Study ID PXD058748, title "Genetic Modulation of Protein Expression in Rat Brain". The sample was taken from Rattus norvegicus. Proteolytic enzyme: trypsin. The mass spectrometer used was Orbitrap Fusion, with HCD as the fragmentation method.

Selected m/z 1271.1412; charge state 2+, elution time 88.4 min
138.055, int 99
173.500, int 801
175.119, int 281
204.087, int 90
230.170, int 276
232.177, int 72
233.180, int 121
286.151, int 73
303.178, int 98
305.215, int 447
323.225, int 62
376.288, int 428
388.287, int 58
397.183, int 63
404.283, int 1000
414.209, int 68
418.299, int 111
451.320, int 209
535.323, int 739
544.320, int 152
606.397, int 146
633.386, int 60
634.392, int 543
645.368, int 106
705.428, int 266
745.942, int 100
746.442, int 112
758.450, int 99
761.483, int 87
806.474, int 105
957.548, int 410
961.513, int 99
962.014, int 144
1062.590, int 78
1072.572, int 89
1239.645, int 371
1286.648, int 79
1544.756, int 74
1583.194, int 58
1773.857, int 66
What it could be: {"[TMTpro]-VMVATQQEM[Oxidation]MDAQLTLQQR": 0.65, "[TMTpro]-VMVATQQEMM[Oxidation]DAQLTLQQR": 0.35}
The site of the modification is ambiguous.
Protein: NADH dehydrogenase [ubiquinone] 1 beta subcomplex subunit 7 (Ndufb7, D3ZLT1)
Taxon: Rattus norvegicus
Ions assigned for the leading candidate: 404.28 is b1 | 535.32 is b2 | 634.39 is b3 | 305.22 is tag ion | 376.29 is a1 | 957.55 is y8 | 175.12 is y1 | 705.43 is b4 | 544.32 is y4 | 606.40 is a3 | 645.37 is y5 | 806.47 is b5 | 758.45 is y6 | 303.18 is y2 | 1072.57 is y9 | 1286.65 is y11-CH4SO | 1062.59 is b7 | 286.15 is y2-NH3 | 414.21 is y3-NH3